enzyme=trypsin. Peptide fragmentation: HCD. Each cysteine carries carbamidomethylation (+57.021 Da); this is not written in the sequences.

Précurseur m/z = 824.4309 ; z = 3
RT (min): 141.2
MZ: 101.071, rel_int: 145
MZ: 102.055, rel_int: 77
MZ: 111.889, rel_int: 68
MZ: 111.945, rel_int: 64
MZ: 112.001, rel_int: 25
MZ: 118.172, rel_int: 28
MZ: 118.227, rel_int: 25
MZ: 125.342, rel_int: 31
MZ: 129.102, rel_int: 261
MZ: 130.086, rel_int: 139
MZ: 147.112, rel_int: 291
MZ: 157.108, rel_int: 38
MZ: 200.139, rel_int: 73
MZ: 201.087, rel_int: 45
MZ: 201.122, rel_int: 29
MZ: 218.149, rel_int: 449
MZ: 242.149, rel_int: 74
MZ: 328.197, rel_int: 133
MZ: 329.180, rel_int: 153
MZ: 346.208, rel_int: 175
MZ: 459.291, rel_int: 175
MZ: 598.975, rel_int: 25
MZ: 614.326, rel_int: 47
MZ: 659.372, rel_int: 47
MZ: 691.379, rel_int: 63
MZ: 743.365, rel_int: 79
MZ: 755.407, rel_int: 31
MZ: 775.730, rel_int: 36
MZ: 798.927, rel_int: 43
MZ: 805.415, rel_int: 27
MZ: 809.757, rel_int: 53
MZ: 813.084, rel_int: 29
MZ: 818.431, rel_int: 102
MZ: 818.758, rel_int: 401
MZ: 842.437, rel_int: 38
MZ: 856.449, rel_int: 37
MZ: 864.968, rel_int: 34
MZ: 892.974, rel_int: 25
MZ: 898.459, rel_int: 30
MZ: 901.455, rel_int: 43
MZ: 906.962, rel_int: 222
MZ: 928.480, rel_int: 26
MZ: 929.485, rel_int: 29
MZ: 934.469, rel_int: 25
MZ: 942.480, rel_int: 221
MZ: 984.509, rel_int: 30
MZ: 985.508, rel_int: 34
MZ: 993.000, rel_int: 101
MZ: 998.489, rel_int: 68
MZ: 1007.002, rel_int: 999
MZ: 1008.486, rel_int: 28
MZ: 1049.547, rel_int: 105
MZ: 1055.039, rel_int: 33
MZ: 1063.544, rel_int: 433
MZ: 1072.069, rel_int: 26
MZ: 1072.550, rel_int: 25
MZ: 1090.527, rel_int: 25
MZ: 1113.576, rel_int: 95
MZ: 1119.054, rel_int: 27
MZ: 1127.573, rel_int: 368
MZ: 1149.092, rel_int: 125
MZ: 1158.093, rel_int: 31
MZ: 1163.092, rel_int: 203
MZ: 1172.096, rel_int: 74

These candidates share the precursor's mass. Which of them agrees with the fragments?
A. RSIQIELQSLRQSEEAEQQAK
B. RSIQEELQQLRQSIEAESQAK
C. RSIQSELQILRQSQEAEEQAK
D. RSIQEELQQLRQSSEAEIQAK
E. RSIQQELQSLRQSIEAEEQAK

Option D.

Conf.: 99%
Assigned peaks: y(1) = 147.112 | y(2) = 218.149 | y(3) = 346.208 | y(4) = 459.291 | y(6) = 659.372 | y(10) = 1090.527 | y(15)++ = 864.968 | y(16)++ = 929.485 | y(20)++ = 1158.093 | b(5) = 614.326 | b(6) = 743.365 | b(7) = 856.449 | b(8) = 984.509 | b(11)++ = 691.379 | b(12)++ = 755.407 | b(13)++ = 798.927 | b(14)++ = 842.437 | b(15)++ = 906.962 | b(16)++ = 942.480 | b(17)++ = 1007.002 | b(18)++ = 1063.544 | b(19)++ = 1127.573 | b(20)++ = 1163.092 | y(1)-H2O = 129.102 | y(1)-NH3 = 130.086 | y(2)-H2O = 200.139 | y(2)-NH3 = 201.122 | y(3)-H2O = 328.197 | y(3)-NH3 = 329.180 | y(20)-H2O++ = 1149.092 | b(17)-NH3++ = 998.489 | b(18)-NH3++ = 1055.039 | b(19)-NH3++ = 1119.054 | parent-H2O+++ = 818.431 | parent-NH3+++ = 818.758 | internal-EA = 201.087 | internal-IQ = 242.149 | immonium Q = 101.071 | immonium E = 102.055 | b(8) isotope = 985.508